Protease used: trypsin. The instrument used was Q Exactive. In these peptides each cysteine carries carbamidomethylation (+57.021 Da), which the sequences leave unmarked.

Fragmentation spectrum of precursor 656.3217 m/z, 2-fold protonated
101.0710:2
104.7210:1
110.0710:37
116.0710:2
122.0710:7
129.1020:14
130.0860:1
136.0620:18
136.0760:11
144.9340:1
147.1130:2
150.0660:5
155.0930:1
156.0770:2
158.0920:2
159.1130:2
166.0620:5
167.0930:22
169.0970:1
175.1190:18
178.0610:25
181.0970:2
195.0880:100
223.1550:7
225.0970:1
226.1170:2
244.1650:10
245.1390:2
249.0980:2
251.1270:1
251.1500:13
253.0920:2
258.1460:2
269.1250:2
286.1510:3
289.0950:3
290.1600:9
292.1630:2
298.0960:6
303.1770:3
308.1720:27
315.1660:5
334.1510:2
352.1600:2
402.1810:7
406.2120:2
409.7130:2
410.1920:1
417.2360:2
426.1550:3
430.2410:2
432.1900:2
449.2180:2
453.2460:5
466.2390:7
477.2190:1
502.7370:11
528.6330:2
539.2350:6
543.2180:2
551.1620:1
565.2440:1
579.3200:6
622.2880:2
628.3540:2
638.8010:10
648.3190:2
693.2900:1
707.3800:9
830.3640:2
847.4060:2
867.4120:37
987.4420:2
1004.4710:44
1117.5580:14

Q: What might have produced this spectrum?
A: GHLHCQLYQR, 99%

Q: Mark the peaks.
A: y1 = 175.12, y2 = 303.18, y3 = 466.24, y4 = 579.32, y5 = 707.38, y6 = 867.41, y7 = 1004.47, y7++ = 502.74, y8 = 1117.56, b2 = 195.09, b3 = 308.17, y1-NH3 = 158.09, y2-NH3 = 286.15, y3-NH3 = 449.22, y7-NH3 = 987.44, b3-H2O = 290.16, a2 = 167.09, internal HL-CO = 223.16, internal HL = 251.15, internal CQ = 289.10, internal HC = 298.10, internal CQL = 402.18, internal HCQ = 426.16, internal LHCQ = 539.24, internal CQLY = 565.24, Imm-Q = 101.07, Imm-H = 110.07, Imm-Y = 136.08

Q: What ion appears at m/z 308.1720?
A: Peak at m/z 308.1720, assigned b3: the first 3 residues (GHL), charge 1+.

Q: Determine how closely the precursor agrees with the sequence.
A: The error is -1.0 ppm relative to the theoretical m/z of 656.3224.

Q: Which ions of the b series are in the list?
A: b2 and b3.